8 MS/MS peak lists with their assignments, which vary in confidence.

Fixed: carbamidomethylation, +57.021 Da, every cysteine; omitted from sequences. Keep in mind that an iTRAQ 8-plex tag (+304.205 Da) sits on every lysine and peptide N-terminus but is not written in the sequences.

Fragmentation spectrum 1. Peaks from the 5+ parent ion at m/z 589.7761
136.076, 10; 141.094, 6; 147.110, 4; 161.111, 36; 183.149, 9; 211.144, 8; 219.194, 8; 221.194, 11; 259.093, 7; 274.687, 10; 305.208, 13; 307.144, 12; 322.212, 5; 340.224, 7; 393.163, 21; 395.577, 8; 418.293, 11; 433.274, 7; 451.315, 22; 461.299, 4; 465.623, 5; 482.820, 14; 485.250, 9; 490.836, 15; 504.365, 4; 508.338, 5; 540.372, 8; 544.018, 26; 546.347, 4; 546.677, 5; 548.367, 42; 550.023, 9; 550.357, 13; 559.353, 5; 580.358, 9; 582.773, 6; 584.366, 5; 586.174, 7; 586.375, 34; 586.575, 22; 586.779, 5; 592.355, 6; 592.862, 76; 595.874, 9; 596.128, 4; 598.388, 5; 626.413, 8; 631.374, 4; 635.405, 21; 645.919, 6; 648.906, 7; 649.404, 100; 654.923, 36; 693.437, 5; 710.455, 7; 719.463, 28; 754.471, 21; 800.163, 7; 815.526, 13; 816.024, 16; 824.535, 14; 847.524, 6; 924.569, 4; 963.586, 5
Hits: unidentified

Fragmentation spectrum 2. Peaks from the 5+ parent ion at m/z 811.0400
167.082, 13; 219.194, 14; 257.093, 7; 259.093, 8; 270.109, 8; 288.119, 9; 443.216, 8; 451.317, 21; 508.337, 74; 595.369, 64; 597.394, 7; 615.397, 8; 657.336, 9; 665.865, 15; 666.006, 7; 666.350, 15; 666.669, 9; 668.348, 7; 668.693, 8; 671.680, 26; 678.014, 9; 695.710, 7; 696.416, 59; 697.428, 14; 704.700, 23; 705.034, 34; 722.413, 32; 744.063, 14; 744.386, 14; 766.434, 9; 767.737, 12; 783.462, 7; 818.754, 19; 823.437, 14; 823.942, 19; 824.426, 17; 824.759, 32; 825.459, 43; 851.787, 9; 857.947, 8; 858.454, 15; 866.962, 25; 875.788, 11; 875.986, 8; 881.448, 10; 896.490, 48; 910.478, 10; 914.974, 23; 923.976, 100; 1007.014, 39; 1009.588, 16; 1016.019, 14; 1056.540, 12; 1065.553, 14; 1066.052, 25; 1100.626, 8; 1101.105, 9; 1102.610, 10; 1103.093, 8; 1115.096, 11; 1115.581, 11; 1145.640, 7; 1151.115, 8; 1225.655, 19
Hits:
* GFLETLHDLISDSNPSVVAN[+0.9840]GVAALSEIAETSGK, probability 50%
* GFLETLHDLISDSNPSVVANGVAALSEIAETSGK as its M+1 isotope, probability 40%
Either deamidation, or the instrument picked a heavier isotope.
Organism: Phaeodactylum tricornutum
Fragment matches for the leading candidate: 451.317 y1; 508.337 y2; 595.369 y3; 665.865 b9^2; 696.416 y4; 722.413 b10^2; 823.437 b12^2; 823.942 b12^2 13C; 825.459 y5; 857.947 b13-H2O^2; 858.454 b13-H2O^2 13C; 866.962 b13^2; 896.490 y6; 914.974 b14-H2O^2; 923.976 b14^2; 1007.014 b16-H2O^2; 1009.588 y7; 1016.019 b16^2; 1056.540 b17-H2O^2; 1065.553 b17^2; 1066.052 b17^2 13C; 1102.610 b7; 1103.093 y20^2; 1115.096 b18^2; 1151.115 y21-H2O^2; 1225.655 y9

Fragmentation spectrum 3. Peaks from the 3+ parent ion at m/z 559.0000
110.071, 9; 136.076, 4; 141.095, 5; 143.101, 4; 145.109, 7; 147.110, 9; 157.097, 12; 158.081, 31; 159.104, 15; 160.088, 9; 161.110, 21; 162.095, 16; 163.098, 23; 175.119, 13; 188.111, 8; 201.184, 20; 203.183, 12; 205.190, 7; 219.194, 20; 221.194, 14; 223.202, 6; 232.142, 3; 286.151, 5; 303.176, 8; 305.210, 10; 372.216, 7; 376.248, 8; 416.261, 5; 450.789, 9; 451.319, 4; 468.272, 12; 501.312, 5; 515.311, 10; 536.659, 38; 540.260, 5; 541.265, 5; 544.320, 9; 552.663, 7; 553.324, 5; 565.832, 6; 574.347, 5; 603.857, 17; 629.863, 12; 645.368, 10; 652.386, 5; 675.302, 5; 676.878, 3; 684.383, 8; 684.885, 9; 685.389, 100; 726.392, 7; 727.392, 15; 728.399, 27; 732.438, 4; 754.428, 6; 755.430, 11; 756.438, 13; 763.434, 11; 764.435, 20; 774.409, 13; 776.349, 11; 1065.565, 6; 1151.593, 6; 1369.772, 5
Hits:
* YKETQIAGR as its M+1 isotope, probability 99%
PTMs: only the fixed ones
Organism: Phaeodactylum tricornutum
Fragment matches: 136.076 Y immonium; 175.119 y1; 232.142 y2; 286.151 y3-NH3; 303.176 y3; 305.210 tag ion; 416.261 y4; 450.789 b2^2; 468.272 b1; 515.311 b3^2; 544.320 y5; 552.663 parent-H2O^3; 565.832 b4^2; 603.857 y8^2; 629.863 b5^2; 645.368 y6; 774.409 y7

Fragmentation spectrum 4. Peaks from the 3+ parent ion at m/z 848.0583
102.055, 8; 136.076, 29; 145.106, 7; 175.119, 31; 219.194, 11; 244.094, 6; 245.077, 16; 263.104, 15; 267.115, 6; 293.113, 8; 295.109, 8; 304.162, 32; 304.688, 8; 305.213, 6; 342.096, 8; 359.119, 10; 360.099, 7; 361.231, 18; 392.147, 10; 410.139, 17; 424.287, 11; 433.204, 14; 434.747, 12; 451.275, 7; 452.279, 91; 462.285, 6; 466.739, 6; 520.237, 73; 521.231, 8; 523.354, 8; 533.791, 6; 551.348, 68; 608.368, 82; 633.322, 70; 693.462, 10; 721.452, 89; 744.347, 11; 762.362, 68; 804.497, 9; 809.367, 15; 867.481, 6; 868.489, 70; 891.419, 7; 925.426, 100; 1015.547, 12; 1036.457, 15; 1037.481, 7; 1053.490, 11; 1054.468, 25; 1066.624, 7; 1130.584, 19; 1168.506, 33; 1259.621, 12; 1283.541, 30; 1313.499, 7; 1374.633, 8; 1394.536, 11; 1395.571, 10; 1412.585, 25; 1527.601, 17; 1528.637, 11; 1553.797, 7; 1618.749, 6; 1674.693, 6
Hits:
* FVGLM[+15.9949]FDEDNQ[+0.9840]YELSEER, probability 85%
* FVGLM[+15.9949]FDEDN[+0.9840]QYELSEER, probability 15%
The peaks do not settle the modification site.
PTMs: oxidation on M5 and deamidation on Q11
Organism: Phaeodactylum tricornutum
Fragment matches for the leading candidate: 102.055 E immonium; 136.076 Y immonium; 175.119 y1; 244.094 NQ[+0.9840] internal; 245.077 DE internal; 263.104 FD internal; 267.115 M[+15.9949]F-CO internal; 293.113 Q[+0.9840]Y internal; 295.109 M[+15.9949]F internal; 304.162 y2; 305.213 tag ion; 359.119 EDN internal; 392.147 FDE internal; 410.139 M[+15.9949]FD internal; 424.287 a1; 433.204 y3; 452.279 b1; 520.237 y4; 523.354 a2; 551.348 b2; 608.368 b3; 633.322 y5; 693.462 a4; 721.452 b4; 744.347 y6-H2O; 762.362 y6; 868.489 b5; 925.426 y7; 1015.547 b6; 1036.457 y8-H2O; 1054.468 y8; 1130.584 b7; 1168.506 y9; 1259.621 b8; 1283.541 y10; 1374.633 b9; 1395.571 y11-NH3; 1412.585 y11; 1527.601 y12; 1674.693 y13

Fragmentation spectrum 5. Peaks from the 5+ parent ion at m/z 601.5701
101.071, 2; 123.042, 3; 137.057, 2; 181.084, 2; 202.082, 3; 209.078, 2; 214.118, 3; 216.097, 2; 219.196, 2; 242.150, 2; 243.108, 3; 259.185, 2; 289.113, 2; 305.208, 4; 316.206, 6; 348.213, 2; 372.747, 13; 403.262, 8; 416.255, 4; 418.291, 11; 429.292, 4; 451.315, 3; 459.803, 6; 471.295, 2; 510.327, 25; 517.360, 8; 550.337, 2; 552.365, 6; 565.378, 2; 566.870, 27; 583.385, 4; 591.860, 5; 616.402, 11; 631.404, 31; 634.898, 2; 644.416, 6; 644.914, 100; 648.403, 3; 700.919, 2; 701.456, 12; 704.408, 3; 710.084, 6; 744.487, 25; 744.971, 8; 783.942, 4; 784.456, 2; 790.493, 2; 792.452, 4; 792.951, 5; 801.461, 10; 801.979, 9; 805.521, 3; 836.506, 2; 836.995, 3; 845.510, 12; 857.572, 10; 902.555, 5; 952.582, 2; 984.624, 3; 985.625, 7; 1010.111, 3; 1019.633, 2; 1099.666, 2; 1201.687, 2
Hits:
* IVNILQNTLSNSIGVITLPTRK as its M+1 isotope, probability 98%
PTMs: only the fixed ones
Organism: Phaeodactylum tricornutum
Fragment matches: 101.071 Q immonium; 202.082 SN internal; 214.118 VN internal; 216.097 NT internal; 242.150 LQ internal; 243.108 QN internal; 289.113 SNS internal; 403.262 y4^2; 418.291 b1; 451.315 y1; 459.803 y5^2; 510.327 y6^2; 517.360 b2; 566.870 y7^2; 616.402 y8^2; 631.404 b3; 644.914 y9^2; 701.456 y10^2; 744.487 b4; 744.971 y11^2; 805.521 y4; 836.506 y13-H2O^2; 836.995 y13-NH3^2; 845.510 y13^2; 857.572 b5; 952.582 y15^2; 985.625 b6; 1099.666 b7

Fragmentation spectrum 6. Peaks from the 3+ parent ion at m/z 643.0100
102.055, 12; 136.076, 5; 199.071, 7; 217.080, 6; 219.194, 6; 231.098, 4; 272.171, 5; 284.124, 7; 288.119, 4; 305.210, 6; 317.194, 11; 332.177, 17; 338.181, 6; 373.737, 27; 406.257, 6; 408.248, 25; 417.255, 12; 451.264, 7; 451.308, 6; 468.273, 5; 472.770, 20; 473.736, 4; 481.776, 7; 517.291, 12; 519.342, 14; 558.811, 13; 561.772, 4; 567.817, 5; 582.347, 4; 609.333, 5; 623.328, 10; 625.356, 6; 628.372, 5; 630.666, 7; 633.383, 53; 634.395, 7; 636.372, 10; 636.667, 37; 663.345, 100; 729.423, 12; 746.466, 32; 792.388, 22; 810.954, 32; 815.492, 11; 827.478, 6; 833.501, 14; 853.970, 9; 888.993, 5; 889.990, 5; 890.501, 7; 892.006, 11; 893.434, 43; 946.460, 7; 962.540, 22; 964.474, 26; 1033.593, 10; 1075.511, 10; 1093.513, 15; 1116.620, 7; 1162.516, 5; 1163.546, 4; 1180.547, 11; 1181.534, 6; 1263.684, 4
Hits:
* TINLSEATEPDIYR as its M+1 isotope, probability 99%
PTMs: only the fixed ones
Organism: Phaeodactylum tricornutum
Fragment matches: 102.055 E immonium; 136.076 Y immonium; 199.071 SE-H2O internal; 217.080 SE internal; 231.098 TE internal; 288.119 SEA internal; 305.210 tag ion; 332.177 y5^2; 338.181 y2; 406.257 b1; 451.264 y3; 473.736 y8-H2O^2; 519.342 b2; 633.383 b3; 636.667 parent-H2O^3; 663.345 y5; 746.466 b4; 792.388 y6; 815.492 b5-H2O; 833.501 b5; 893.434 y7; 946.460 y8-H2O; 962.540 b6; 964.474 y8; 1033.593 b7; 1075.511 y9-H2O; 1093.513 y9; 1116.620 b8-H2O; 1180.547 y10; 1263.684 b9

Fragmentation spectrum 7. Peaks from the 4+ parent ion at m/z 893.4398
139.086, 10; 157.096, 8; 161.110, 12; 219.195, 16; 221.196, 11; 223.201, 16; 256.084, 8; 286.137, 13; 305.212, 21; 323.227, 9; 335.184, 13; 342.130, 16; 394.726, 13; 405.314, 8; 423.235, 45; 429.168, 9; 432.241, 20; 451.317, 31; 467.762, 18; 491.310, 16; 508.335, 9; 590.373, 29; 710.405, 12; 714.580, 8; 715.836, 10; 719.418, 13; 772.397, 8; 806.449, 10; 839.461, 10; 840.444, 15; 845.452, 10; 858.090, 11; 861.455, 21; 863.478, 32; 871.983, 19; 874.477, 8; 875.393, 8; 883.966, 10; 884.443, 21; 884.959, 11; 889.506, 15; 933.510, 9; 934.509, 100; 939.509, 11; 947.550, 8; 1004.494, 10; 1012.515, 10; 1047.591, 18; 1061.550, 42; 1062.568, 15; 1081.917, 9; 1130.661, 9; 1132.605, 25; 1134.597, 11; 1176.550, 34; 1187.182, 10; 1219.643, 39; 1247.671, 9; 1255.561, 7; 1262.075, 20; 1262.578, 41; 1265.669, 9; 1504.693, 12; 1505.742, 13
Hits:
* SVVESGALGDPDESFSALDEQAGDYKGFA as its M+1 isotope, probability 90%
PTMs: only the fixed ones
Organism: Phaeodactylum tricornutum
Fragment matches: 286.137 LGD internal; 305.212 tag ion; 342.130 PDE internal; 491.310 b2; 590.373 b3; 719.418 b4; 806.449 b5; 845.452 b6-H2O; 863.478 b6; 889.506 y5; 934.509 b7; 1047.591 b8; 1061.550 y7; 1132.605 y8; 1219.643 b10; 1262.075 y21^2; 1262.578 y21^2 13C; 1504.693 y11

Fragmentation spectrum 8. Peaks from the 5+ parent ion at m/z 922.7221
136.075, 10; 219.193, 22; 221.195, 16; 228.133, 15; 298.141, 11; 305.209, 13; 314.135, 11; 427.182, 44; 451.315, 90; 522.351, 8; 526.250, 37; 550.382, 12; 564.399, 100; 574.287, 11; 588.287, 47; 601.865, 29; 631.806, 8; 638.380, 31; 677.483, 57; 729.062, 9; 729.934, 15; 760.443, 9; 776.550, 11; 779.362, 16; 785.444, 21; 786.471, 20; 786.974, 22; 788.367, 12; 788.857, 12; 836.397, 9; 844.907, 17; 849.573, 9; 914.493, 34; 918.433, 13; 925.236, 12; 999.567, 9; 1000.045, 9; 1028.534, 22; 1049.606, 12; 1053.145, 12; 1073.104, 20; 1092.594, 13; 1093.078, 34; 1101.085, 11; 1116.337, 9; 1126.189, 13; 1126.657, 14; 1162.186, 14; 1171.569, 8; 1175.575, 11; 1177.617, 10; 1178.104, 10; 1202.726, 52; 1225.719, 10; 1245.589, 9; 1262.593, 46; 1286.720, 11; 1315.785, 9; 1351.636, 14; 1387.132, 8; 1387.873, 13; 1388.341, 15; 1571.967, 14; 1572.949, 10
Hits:
* SFVFENM[+15.9949]SPSELFPLIQAFEKVQIPAEEVIIK as its M+1 isotope, probability 80%
* SFVFENM[+15.9949]SPSELFPLIQAFEKVQ[+0.9840]IPAEEVIIK, probability 10%
Either deamidation, or the instrument picked a heavier isotope.
Organism: Phaeodactylum tricornutum
Fragment matches for the leading candidate: 228.133 VQ internal; 298.141 PAE internal; 305.209 tag ion; 314.135 PSE internal; 427.182 PAEE internal; 451.315 y1; 526.250 PAEEV internal; 564.399 y2; 574.287 PSELF internal; 601.865 y8^2; 638.380 b3; 677.483 y3; 776.550 y4; 785.444 b4; 914.493 b5; 925.236 y19^3; 1028.534 b6; 1116.337 y24^3; 1126.189 y14^2; 1175.575 b7; 1202.726 y8; 1225.719 y16^2; 1245.589 b8-NH3; 1262.593 b8; 1572.949 y22-H2O^2

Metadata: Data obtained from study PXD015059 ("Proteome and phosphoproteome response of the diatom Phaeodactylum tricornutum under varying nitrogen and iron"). The biological source of the sample is Phaeodactylum tricornutum. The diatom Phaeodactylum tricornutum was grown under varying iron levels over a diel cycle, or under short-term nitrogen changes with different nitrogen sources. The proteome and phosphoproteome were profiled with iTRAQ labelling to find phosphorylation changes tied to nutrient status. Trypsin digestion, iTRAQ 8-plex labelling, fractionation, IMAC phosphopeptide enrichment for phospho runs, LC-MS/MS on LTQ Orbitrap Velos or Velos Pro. Proteins were proteolysed with trypsin. Which instrument? LTQ Orbitrap Velos.